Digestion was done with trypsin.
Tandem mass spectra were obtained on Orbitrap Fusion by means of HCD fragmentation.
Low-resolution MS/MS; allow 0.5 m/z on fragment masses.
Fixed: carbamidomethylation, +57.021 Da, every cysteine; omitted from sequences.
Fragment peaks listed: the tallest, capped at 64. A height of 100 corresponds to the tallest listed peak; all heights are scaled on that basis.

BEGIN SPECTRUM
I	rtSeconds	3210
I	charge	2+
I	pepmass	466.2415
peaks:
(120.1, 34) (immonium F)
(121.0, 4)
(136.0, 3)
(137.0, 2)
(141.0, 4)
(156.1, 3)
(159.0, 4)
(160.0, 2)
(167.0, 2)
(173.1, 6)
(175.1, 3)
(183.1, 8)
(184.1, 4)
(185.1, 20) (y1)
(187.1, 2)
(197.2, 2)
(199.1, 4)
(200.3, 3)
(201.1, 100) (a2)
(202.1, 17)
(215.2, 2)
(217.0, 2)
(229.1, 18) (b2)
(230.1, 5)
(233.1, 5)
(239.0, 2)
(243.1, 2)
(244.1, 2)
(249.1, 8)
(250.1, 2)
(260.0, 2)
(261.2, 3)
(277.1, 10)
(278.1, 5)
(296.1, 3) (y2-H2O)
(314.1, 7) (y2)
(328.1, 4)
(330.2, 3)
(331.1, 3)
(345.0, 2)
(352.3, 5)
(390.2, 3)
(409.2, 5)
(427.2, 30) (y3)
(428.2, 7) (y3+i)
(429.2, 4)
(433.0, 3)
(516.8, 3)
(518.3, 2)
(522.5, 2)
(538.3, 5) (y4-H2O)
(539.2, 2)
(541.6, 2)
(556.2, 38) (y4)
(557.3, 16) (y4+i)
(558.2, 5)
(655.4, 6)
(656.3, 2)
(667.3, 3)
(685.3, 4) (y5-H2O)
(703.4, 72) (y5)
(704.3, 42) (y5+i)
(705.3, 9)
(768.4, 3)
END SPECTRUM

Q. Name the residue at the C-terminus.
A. That is arginine (R).

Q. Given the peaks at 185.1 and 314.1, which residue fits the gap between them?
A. The distance between the peaks is 129.0, which fits the residue mass of glutamate (E), 129.0.

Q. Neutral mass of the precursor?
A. 930.468 Da; that is (m/z − 1.00728) times 2.

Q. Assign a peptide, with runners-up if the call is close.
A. DLFELER[Label:13C(6)15N(4)] 99%

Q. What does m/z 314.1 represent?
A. The signal at m/z 314.1 corresponds to y2, namely the last 2 residues (ER), charge 1+.

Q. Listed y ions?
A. y1, y2, y3, y4 and y5.